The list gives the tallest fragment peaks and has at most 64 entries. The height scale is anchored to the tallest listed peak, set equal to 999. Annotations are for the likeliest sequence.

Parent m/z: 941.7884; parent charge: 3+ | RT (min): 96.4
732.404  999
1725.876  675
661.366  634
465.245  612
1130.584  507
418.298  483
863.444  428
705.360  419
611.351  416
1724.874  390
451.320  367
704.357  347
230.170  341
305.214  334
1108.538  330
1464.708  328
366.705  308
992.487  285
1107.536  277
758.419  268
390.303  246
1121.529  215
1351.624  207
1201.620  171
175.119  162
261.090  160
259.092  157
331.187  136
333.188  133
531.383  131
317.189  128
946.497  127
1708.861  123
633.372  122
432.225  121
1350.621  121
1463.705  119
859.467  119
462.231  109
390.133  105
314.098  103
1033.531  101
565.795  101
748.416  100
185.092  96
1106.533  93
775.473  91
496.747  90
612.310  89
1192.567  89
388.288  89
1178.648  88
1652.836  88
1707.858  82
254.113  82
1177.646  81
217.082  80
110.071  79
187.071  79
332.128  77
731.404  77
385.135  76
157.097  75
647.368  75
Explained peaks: 451.320 [y1 +K[+304.2071]] | 611.351 [y2 +C[+57.0215]] | 758.419 [y3 +F] | 859.467 [y4 +T] | 946.497 [y5 +S] | 1033.531 [y6 +S] | 1130.584 [y7 +P] | 565.795 [y7 2+] | 1201.620 [y8 +A] | 465.245 [b1 +[+304.2071]-C[+57.0215]] | 661.366 [b3 +PV] | 732.404 [b4 +A] | 863.444 [b5 +M] | 992.487 [b6 +E] | 1121.529 [b7 +E] | 1192.567 [b8 +A] | 633.372 [a3] | 157.097 [internal-PS-CO] | 185.092 [internal-PS] | 187.071 [internal-AD] | 217.082 [internal-DT] | 259.092 [internal-EE] | 261.090 [internal-ME] | 332.128 [internal-AME] | 390.133 [internal-MEE] | 305.214 [intact tag]
Call: [+304.2071]-C[+57.0215]PVAMEEADDTVAPSSTFC[+57.0215]K[+304.2071], 99%
Chemical formula: C107[13C]14H193N25[15N]4O41S3
Monoisotopic mass: 2822.3422 Da
Error: +0.4 ppm
Matched intensity: 49%
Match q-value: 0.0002
Protein match: Beta-arrestin-1 (ARRB1, P49407)
Neutral mass: 2822.343 Da
Residues the ladder does not order: P2-V3, D9-V12
Probable co-eluting peptide: [+304.2071]-ILGADTSVDLEETGR, charge 2, m/z 940.50; its peaks: 175.119 [y1] | 333.188 [y3] | 462.231 [y4] | 531.383 [b2] | 704.357 [y6] | 1106.533 [y10]

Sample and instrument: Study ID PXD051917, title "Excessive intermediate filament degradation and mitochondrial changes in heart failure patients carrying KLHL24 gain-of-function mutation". The origin of the sample is Homo sapiens. Proteolytic enzyme: trypsin. Setup: Orbitrap Exploris 480, HCD.